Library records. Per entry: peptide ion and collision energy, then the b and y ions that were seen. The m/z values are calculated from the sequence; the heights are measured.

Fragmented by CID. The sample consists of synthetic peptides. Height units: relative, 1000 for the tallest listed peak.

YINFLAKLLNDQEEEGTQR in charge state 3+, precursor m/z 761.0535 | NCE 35
- mz:277.155 | I:240 | ion:b2
- mz:303.178 | I:70 | ion:y2
- mz:360.170 | I:20 | ion:y6++
- mz:391.198 | I:10 | ion:b3
- mz:404.225 | I:80 | ion:y3
- mz:424.691 | I:230 | ion:y7++
- mz:425.745 | I:20 | ion:b7++
- mz:461.247 | I:380 | ion:y4
- mz:482.287 | I:10 | ion:b8++
- mz:488.720 | I:60 | ion:y8++
- mz:538.266 | I:70 | ion:b4
- mz:538.829 | I:30 | ion:b9++
- mz:546.234 | I:150 | ion:y9++
- mz:590.289 | I:310 | ion:y5
- mz:595.850 | I:110 | ion:b10++
- mz:603.255 | I:960 | ion:y10++
- mz:651.350 | I:110 | ion:b5
- mz:653.364 | I:70 | ion:b11++
- mz:659.797 | I:340 | ion:y11++
- mz:716.339 | I:520 | ion:y12++
- mz:717.393 | I:220 | ion:b12++
- mz:719.332 | I:370 | ion:y6
- mz:722.387 | I:80 | ion:b6
- mz:780.387 | I:10 | ion:y13++
- mz:781.914 | I:150 | ion:b13++
- mz:815.905 | I:10 | ion:y14++
- mz:846.436 | I:110 | ion:b14++
- mz:848.374 | I:250 | ion:y7
- mz:850.482 | I:210 | ion:b7
- mz:872.447 | I:570 | ion:y15++
- mz:910.957 | I:180 | ion:b15++
- mz:939.468 | I:100 | ion:b16++
- mz:945.981 | I:40 | ion:y16++
- mz:963.566 | I:350 | ion:b8
- mz:976.433 | I:90 | ion:y8
- mz:989.991 | I:40 | ion:b17++
- mz:1003.003 | I:1000 | ion:y17++
- mz:1054.021 | I:50 | ion:b18++
- mz:1059.545 | I:60 | ion:y18++
- mz:1076.650 | I:540 | ion:b9
- mz:1091.460 | I:120 | ion:y9
- mz:1190.693 | I:80 | ion:b10
- mz:1205.503 | I:70 | ion:y10
- mz:1305.720 | I:40 | ion:b11
- mz:1318.587 | I:10 | ion:y11
- mz:1431.671 | I:10 | ion:y12
- mz:1433.779 | I:20 | ion:b12
- mz:1562.821 | I:10 | ion:b13

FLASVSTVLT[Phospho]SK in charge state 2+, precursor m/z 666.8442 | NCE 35
- mz:234.145 | I:80 | ion:y2
- mz:261.160 | I:330 | ion:b2
- mz:332.197 | I:160 | ion:b3
- mz:408.199 | I:20 | ion:y7++
- mz:415.159 | I:360 | ion:y3
- mz:419.229 | I:80 | ion:b4
- mz:457.733 | I:20 | ion:y8++
- mz:501.249 | I:80 | ion:y9++
- mz:518.297 | I:270 | ion:b5
- mz:528.243 | I:530 | ion:y4
- mz:536.768 | I:160 | ion:y10++
- mz:605.329 | I:90 | ion:b6
- mz:627.311 | I:140 | ion:y5
- mz:706.377 | I:50 | ion:b7
- mz:728.359 | I:250 | ion:y6
- mz:805.445 | I:40 | ion:b8
- mz:815.391 | I:1000 | ion:y7
- mz:914.459 | I:250 | ion:y8
- mz:918.529 | I:120 | ion:b9
- mz:1001.491 | I:420 | ion:y9
- mz:1072.529 | I:790 | ion:y10
- mz:1185.613 | I:40 | ion:y11
- mz:1186.576 | I:40 | ion:b11

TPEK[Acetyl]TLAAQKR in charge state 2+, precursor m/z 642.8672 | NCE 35
- mz:199.108 | I:30 | ion:b2
- mz:287.177 | I:20 | ion:y5++
- mz:300.155 | I:80 | ion:b5++
- mz:303.214 | I:120 | ion:y2
- mz:328.150 | I:100 | ion:b3
- mz:343.719 | I:60 | ion:y6++
- mz:356.697 | I:120 | ion:b6++
- mz:392.216 | I:20 | ion:b7++
- mz:394.243 | I:40 | ion:y7++
- mz:427.735 | I:40 | ion:b8++
- mz:431.272 | I:240 | ion:y3
- mz:479.296 | I:260 | ion:y8++
- mz:491.764 | I:30 | ion:b9++
- mz:498.256 | I:230 | ion:b4
- mz:502.310 | I:510 | ion:y4
- mz:543.817 | I:710 | ion:y9++
- mz:555.811 | I:50 | ion:b10++
- mz:573.347 | I:620 | ion:y5
- mz:592.343 | I:1000 | ion:y10++
- mz:599.304 | I:210 | ion:b5
- mz:686.431 | I:570 | ion:y6
- mz:712.388 | I:70 | ion:b6
- mz:783.425 | I:140 | ion:b7
- mz:787.478 | I:820 | ion:y7
- mz:854.462 | I:60 | ion:b8
- mz:957.584 | I:350 | ion:y8
- mz:982.520 | I:100 | ion:b9
- mz:1086.627 | I:160 | ion:y9
- mz:1110.615 | I:110 | ion:b10

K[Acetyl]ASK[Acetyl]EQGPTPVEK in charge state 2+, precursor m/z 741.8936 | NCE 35
- mz:242.150 | I:140 | ion:b2
- mz:276.155 | I:170 | ion:y2
- mz:329.182 | I:90 | ion:b3
- mz:375.224 | I:30 | ion:y3
- mz:378.698 | I:20 | ion:b6++
- mz:428.232 | I:30 | ion:y8++
- mz:472.277 | I:1000 | ion:y4
- mz:499.287 | I:120 | ion:b4
- mz:506.259 | I:10 | ion:b9++
- mz:554.785 | I:40 | ion:b10++
- mz:573.324 | I:40 | ion:y5
- mz:577.806 | I:20 | ion:y10++
- mz:604.320 | I:20 | ion:b11++
- mz:621.322 | I:110 | ion:y11++
- mz:628.330 | I:270 | ion:b5
- mz:656.841 | I:60 | ion:y12++
- mz:668.841 | I:60 | ion:b12++
- mz:670.377 | I:320 | ion:y6
- mz:727.398 | I:940 | ion:y7
- mz:756.389 | I:260 | ion:b6
- mz:813.410 | I:170 | ion:b7
- mz:855.457 | I:400 | ion:y8
- mz:910.463 | I:30 | ion:b8
- mz:984.500 | I:540 | ion:y9
- mz:1011.511 | I:540 | ion:b9
- mz:1108.563 | I:30 | ion:b10
- mz:1154.605 | I:150 | ion:y10
- mz:1207.632 | I:410 | ion:b11
- mz:1241.637 | I:850 | ion:y11
- mz:1312.674 | I:90 | ion:y12
- mz:1336.674 | I:290 | ion:b12

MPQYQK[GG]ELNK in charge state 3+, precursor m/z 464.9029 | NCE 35
- mz:147.113 | I:20 | ion:y1
- mz:229.101 | I:10 | ion:b2
- mz:261.156 | I:30 | ion:y2
- mz:357.159 | I:20 | ion:b3
- mz:373.214 | I:70 | ion:y5++
- mz:374.240 | I:50 | ion:y3
- mz:437.243 | I:40 | ion:y6++
- mz:445.713 | I:190 | ion:b6++
- mz:503.282 | I:60 | ion:y4
- mz:510.234 | I:10 | ion:b7++
- mz:518.775 | I:30 | ion:y7++
- mz:520.222 | I:20 | ion:b4
- mz:566.776 | I:10 | ion:b8++
- mz:582.804 | I:20 | ion:y8++
- mz:623.798 | I:20 | ion:b9++
- mz:631.330 | I:1000 | ion:y9++
- mz:648.281 | I:50 | ion:b5
- mz:745.420 | I:110 | ion:y5

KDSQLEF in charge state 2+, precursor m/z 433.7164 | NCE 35
- mz:166.086 | I:420 | ion:y1
- mz:244.129 | I:10 | ion:b2
- mz:286.656 | I:10 | ion:b5++
- mz:295.129 | I:80 | ion:y2
- mz:351.177 | I:120 | ion:b6++
- mz:408.213 | I:60 | ion:y3
- mz:459.220 | I:70 | ion:b4
- mz:572.304 | I:230 | ion:b5
- mz:623.304 | I:10 | ion:y5
- mz:701.346 | I:1000 | ion:b6